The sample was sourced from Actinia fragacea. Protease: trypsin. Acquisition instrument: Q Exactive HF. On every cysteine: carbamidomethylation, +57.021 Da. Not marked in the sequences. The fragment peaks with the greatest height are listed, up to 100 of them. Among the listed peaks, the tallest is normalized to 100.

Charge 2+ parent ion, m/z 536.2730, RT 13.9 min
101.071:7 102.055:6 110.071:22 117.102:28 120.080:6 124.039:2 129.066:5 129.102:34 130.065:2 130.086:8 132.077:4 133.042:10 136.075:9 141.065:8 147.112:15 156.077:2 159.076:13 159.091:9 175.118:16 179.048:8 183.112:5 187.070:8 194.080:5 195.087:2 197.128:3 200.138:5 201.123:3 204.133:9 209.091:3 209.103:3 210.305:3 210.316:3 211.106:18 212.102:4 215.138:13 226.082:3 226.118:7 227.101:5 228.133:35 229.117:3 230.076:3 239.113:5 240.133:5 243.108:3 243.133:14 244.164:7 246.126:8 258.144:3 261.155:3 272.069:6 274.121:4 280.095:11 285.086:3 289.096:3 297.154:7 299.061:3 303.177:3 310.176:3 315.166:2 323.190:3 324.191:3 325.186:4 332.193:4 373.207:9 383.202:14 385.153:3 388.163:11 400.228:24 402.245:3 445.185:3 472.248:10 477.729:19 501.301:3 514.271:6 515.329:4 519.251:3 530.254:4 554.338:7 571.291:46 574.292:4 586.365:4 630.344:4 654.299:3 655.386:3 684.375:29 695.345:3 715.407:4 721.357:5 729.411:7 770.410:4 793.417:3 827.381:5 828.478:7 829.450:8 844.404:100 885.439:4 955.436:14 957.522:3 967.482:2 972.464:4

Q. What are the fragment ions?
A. 175.118 is y1 +R | 303.177 is y2 +Q | 400.228 is y3 +P | 514.271 is y4 +N | 571.291 is y5 +G | 684.375 is y6 +L | 844.404 is y7 +C | 972.464 is y8 +Q | 228.133 is b2 +VQ | 388.163 is b3 +C | 383.202 is y3-NH3 | 827.381 is y7-NH3 | 955.436 is y8-NH3 | 211.106 is b2-NH3 | 654.299 is b6-H2O | 200.138 is a2 | 445.185 is int. CLGN | 101.071 is immonium Q | 133.042 is immonium C(cam)

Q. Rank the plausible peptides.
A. VQCLGNPQR
Certainty: high
Also possible: none in contention

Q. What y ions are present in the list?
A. y1, y2, y3, y4, y5, y6, y7 and y8.